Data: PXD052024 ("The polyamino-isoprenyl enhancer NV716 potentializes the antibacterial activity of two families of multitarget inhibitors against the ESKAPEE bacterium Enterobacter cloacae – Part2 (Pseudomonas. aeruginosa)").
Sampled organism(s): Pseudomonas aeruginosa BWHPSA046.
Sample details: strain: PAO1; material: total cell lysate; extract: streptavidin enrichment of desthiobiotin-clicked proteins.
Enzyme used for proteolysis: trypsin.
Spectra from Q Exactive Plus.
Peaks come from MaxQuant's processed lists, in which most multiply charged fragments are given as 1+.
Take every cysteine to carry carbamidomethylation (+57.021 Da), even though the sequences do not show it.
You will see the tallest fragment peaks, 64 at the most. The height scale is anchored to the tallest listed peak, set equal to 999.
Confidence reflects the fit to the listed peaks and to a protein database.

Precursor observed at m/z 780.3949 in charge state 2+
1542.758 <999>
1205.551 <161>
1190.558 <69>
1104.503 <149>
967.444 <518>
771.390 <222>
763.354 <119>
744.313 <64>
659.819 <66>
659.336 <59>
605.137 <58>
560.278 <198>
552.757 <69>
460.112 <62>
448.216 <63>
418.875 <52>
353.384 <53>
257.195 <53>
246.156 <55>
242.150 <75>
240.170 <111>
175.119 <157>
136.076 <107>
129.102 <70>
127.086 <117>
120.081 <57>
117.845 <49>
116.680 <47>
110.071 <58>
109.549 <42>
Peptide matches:
1. QLLTHGFTVDESGR | firm, 99%
Intensity explained: 43%
Bonds covered: 7 of 13
From protein: Isoleucine--tRNA ligase (ileS, Q9HVM4)
Protein's organism: Pseudomonas aeruginosa
Measured neutral mass: 1558.775 Da
Stretches of unproven order: Q1-L2, G6-F7, T8-D10, E11-G13
Peak identities: y1 175.119, y4 448.216, y7 763.354, y9 967.444, y10 1104.503, y10^2 552.757, y11 1205.551, y12^2 659.819, b2 242.150, parent-H2O^2 771.390, immonium H 110.071, immonium F 120.081